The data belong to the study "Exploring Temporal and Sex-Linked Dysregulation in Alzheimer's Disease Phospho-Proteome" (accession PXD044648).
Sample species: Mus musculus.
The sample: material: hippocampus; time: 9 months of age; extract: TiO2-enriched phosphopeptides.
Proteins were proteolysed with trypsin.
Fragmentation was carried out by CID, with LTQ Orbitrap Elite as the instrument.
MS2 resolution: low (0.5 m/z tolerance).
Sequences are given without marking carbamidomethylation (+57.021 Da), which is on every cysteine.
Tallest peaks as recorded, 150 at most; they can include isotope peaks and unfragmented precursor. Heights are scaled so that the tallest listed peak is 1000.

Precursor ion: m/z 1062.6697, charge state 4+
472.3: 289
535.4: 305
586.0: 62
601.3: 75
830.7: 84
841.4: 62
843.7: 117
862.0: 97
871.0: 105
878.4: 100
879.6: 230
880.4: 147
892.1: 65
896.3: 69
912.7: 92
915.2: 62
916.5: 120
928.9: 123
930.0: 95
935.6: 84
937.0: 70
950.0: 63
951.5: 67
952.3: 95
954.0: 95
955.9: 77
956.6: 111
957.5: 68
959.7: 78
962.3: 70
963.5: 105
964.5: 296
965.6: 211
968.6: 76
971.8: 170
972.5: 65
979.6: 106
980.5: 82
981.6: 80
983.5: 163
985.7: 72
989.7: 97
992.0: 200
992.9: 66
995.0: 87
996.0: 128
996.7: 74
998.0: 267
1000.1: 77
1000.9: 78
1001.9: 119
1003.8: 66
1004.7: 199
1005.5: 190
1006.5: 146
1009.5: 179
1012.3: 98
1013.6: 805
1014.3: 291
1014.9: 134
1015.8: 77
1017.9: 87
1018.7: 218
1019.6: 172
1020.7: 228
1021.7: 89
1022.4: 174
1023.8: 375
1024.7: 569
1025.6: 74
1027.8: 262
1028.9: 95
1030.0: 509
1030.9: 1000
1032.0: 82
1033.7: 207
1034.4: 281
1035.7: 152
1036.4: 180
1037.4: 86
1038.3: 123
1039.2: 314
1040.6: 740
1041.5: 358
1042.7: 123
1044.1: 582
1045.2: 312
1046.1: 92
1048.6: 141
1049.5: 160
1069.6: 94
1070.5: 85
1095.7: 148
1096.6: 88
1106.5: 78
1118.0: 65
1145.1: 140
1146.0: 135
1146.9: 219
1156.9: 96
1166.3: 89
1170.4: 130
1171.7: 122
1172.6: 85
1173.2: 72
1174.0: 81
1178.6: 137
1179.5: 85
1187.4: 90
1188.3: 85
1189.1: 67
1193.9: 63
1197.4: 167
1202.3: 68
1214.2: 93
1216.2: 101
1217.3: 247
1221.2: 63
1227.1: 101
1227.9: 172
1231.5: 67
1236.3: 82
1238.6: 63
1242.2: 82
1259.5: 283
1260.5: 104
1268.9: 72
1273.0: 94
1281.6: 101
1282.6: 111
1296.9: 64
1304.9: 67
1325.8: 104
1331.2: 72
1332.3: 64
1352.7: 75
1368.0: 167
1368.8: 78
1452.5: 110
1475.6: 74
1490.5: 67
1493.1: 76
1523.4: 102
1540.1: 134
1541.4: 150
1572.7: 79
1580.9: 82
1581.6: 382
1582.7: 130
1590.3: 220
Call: ETEVS[Phospho]KGS[Phospho]AES[Phospho]PDEGITTTEGEGECEQTPEELEPVEK (less likely, 35%); else ET[Phospho]EVS[Phospho]KGSAES[Phospho]PDEGITTTEGEGECEQTPEELEPVEK (less likely, 20%); else ET[Phospho]EVSKGS[Phospho]AES[Phospho]PDEGITTTEGEGECEQTPEELEPVEK (less likely, 15%)
Positional isomers that this scan does not fully resolve.
Assigned peaks (first sequence):
* 472.3 = y4
* 535.4 = y9++
* 586.0 = y10++
* 601.3 = y5
* 928.9 = b16++
* 951.5 = b9-H3PO4
* 972.5 = y8
* 979.6 = b17++
* 1030.0 = b18++
* 1038.3 = precursor-H3PO4++++
* 1049.5 = b9
* 1069.6 = y9
* 1145.1 = b20++
* 1170.4 = y10
* 1281.6 = y23++ or y11-NH3
* 1331.2 = b24++
* 1452.5 = y26++
* 1475.6 = b26++
* 1490.5 = b27-H3PO4++
* 1590.3 = b28++